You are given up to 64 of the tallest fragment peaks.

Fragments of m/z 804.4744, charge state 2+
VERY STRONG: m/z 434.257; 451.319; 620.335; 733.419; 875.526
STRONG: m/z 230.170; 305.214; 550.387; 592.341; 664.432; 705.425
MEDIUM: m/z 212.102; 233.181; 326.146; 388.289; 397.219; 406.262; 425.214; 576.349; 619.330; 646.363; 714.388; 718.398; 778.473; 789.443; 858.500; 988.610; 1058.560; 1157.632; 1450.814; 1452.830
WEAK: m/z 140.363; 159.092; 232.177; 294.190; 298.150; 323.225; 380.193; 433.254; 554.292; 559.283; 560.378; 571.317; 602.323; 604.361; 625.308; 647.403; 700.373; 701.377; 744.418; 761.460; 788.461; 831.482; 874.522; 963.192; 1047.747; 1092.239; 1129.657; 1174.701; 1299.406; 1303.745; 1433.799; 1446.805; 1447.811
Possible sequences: {"(+304.21)-EWIPNNVK(+304.21)": "firm"}
Formula: C62[13C]14H120N14[15N]4O19 | Theoretical neutral mass: 1606.9328 Da | Precursor error: +0.9 ppm | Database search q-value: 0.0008 | Observed mass: 1606.934 Da | Cleavage: one end was not made by the enzyme
Annotation: 875.526 = y5, 620.335 = b2, 434.257 = b1, 733.419 = b3, 451.319 = y1, 592.341 = a2, 705.425 = a3, 305.214 = tag ion, 550.387 = y2, 664.432 = y3, 326.146 = internal PNN, 406.262 = a1, 858.500 = y5-NH3, 988.610 = y6, 425.214 = internal PNNV, 778.473 = y4, 212.102 = internal PN, 1058.560 = b6, 1157.632 = b7, 159.092 = immonium W, 647.403 = y3-NH3, 602.323 = b2-H2O

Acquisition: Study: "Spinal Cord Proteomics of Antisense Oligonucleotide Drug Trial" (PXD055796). The sample analysed here came from Homo sapiens. Recorded for this sample: run type: fraction series; material: spinal cord tissue; extract: high-pH reversed-phase peptide fraction; fraction: 05. Protein digestion was performed with trypsin. Fragmentation by HCD; spectra measured on Orbitrap Astral.